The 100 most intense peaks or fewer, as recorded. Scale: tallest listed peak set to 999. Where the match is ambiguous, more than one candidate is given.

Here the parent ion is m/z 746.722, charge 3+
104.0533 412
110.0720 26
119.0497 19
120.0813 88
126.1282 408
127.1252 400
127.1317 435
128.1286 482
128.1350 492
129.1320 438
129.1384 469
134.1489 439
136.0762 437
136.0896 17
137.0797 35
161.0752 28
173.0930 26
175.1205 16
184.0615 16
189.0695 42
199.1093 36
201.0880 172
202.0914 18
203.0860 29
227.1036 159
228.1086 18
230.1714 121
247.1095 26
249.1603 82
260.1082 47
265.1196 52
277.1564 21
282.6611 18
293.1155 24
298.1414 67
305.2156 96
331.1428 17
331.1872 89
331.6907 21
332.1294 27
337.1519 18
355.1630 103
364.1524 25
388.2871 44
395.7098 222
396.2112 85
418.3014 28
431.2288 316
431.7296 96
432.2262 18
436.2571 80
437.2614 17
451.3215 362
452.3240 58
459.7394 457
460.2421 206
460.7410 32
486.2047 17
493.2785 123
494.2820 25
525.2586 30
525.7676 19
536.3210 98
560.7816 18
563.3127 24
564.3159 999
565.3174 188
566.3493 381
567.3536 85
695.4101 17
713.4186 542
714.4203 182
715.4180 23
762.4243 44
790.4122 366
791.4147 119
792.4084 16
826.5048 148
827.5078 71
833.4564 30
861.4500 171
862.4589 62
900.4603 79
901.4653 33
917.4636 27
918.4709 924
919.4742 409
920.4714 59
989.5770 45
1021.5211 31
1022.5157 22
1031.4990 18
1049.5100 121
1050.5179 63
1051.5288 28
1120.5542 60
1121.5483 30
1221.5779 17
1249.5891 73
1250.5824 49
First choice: [TMTpro]-MGAPEAGMAEYLFDK[TMTpro], secure
Modifications: a TMTpro tag on the N-terminus and a TMTpro tag on K15 | Chemical formula: C88[13C]14H158N18[15N]4O29S2 | Calculated mass: 2237.1358 Da | Protein: Ferritin heavy chain (Fth1, P09528) | Residues: 159-173 | Protein's organism: Mus musculus
Fragment annotation: y1 at 451.3215, y2 at 566.3493, y3 at 713.4186, y4 at 826.5048, b1 at 436.2571, b2 at 493.2785, b3 at 564.3159, b5 at 790.4122, b6 at 861.4500, b7 at 918.4709, b8 at 1049.5100, b9 at 1120.5542, b10 at 1249.5891, y3-H2O at 695.4101, b7-H2O at 900.4603, b8-H2O at 1031.4990, a3 at 536.3210, a6 at 833.4564, a8 at 1021.5211, int GM-CO at 161.0752, int EA-CO at 173.0930, int GM at 189.0695, int PE-CO at 199.1093, int EA at 201.0880, int MA at 203.0860, int PE at 227.1036, int YL-CO at 249.1603, int AGM at 260.1082, int EY-CO at 265.1196, int YL at 277.1564, int EY at 293.1155, int APE at 298.1414, int AGMA at 331.1428, int MAE at 332.1294, int GAPE at 355.1630, int AEY at 364.1524, int PEAGM at 486.2047, imm. M at 104.0533, imm. F at 120.0813, imm. Y at 136.0762, whole tag at 305.2156, tag reporter at 126.1282, tag reporter at 127.1252, tag reporter at 127.1317, tag reporter at 128.1286, tag reporter at 128.1350, tag reporter at 129.1320, tag reporter at 129.1384, tag reporter at 134.1489, imm. Y 13C at 137.0797, int EA 13C at 202.0914, int PE 13C at 228.1086, b1 13C at 437.2614, y1 13C at 452.3240, b2 13C at 494.2820, b3 13C at 565.3174, y2 13C at 567.3536, y3 13C at 714.4203, y3 13C2 at 715.4180, b5 13C at 791.4147, y4 13C at 827.5078, b6 13C at 862.4589, b7-H2O 13C at 901.4653, b7 13C at 919.4742, b7 13C2 at 920.4714, a8 13C at 1022.5157, b8 13C at 1050.5179, b8 13C2 at 1051.5288, b9 13C at 1121.5483, b10 13C at 1250.5824

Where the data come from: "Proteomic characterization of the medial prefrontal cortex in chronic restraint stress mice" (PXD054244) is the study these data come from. The sample under study is from Mus musculus. Protease: trypsin. MS instrument: Orbitrap Fusion Lumos.